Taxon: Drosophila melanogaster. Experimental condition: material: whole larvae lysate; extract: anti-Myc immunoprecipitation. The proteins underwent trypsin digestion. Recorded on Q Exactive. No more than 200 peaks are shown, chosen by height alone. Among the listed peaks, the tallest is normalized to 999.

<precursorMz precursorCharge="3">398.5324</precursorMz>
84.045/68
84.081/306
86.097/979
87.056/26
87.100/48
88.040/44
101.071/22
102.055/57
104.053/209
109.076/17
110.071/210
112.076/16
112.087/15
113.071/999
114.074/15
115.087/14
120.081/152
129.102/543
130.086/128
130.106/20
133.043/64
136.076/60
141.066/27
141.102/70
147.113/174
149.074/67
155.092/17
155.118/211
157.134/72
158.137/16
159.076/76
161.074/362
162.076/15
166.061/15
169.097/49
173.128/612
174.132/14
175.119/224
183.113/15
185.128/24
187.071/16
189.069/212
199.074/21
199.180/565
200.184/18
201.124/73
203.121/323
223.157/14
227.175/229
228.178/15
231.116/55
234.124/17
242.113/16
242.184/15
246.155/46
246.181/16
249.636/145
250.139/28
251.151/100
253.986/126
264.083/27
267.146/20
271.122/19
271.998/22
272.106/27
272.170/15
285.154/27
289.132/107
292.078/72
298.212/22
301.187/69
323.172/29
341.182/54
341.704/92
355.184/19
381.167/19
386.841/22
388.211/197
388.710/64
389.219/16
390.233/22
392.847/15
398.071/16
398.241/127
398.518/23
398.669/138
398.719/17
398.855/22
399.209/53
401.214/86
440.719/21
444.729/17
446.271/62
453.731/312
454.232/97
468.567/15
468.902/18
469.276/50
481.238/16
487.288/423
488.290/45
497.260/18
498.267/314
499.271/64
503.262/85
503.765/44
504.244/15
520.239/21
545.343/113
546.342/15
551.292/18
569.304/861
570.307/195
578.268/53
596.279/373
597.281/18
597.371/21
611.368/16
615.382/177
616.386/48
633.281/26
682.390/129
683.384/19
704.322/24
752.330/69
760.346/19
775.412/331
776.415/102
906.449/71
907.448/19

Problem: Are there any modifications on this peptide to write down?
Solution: Yes, the peptide is modified: carbamidomethylation on C5.

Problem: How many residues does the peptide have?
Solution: The peptide is 11 residues long.

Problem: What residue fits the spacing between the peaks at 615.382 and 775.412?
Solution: The gap is 160.030, which matches cysteine (C) with carbamidomethylation, residue mass 160.031.

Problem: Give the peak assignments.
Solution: y1 147.113 | y2 246.181 | y4 390.233 | y5 487.288 | y6 615.382 | y7 775.412 | y7(2+) 388.211 | y8 906.449 | y8(2+) 453.731 | y9(2+) 503.262 | b2 189.069 | y1-H2O 129.102 | y1-NH3 130.086 | y5-H2O 469.276 | y6-H2O 597.371 | y8-H2O(2+) 444.729 | a2 161.074 | PGS internal 242.113 | PGSV internal 341.182 | K-NH3 immonium 84.081 | M immonium 104.053 | C(cam) immonium 133.043 | y1-H2O M+1 130.106 | a2 M+1 162.076 | y7(2+) M+1 388.710 | y8(2+) M+1 454.232 | y5 M+1 488.290 | y9(2+) M+1 503.765 | y6 M+1 616.386 | y7 M+1 776.415 | y8 M+1 907.448

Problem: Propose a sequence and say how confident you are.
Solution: GMVMC(cam)KPGSVK [near certain, 99%]
Probably mixed in: IIAPPER, charge 2, m/z 398.24; its peaks: y1 175.119 | b2 227.175 | b3 298.212 | y3 401.214 | y4 498.267 | y5 569.304 | y6 682.390